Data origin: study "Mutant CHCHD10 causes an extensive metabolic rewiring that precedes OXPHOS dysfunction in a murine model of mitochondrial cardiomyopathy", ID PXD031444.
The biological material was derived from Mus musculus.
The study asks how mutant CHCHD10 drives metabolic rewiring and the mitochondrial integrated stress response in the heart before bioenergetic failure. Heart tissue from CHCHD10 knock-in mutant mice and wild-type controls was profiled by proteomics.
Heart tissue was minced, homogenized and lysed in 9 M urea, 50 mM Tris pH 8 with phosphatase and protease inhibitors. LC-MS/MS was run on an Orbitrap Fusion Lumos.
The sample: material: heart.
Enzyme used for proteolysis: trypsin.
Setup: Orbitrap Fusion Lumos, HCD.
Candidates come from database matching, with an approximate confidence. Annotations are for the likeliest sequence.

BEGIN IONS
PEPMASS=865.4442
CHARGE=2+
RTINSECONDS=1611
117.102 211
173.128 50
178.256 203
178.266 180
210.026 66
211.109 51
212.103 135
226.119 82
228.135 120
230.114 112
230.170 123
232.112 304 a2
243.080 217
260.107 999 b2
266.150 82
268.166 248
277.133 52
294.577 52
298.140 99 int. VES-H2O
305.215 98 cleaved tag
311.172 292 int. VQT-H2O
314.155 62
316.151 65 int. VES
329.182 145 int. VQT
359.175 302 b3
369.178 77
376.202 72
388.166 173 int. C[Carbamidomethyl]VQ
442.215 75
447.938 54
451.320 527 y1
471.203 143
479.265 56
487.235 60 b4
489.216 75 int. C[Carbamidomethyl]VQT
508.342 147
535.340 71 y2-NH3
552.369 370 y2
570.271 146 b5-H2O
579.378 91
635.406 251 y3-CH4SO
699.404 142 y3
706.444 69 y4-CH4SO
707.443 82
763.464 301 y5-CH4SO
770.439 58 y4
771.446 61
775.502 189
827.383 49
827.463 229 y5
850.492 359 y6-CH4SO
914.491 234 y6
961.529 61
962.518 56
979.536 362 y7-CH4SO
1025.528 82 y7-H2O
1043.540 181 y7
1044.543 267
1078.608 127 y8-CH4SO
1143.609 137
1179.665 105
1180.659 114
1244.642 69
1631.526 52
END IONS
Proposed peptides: {"VC[Carbamidomethyl]VQTVESGAM[Oxidation]TK[TMTpro]": "almost certain"}
Modifications: carbamidomethylation on C2, oxidation on M11 and a TMTpro tag on K13
Theoretical neutral mass: 1728.8711 Da
Matched intensity: 60%
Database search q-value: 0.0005
Organism: Mus musculus
Observed mass: 1728.874 Da
Order not shown by the fragments: V1-C2, T5-V6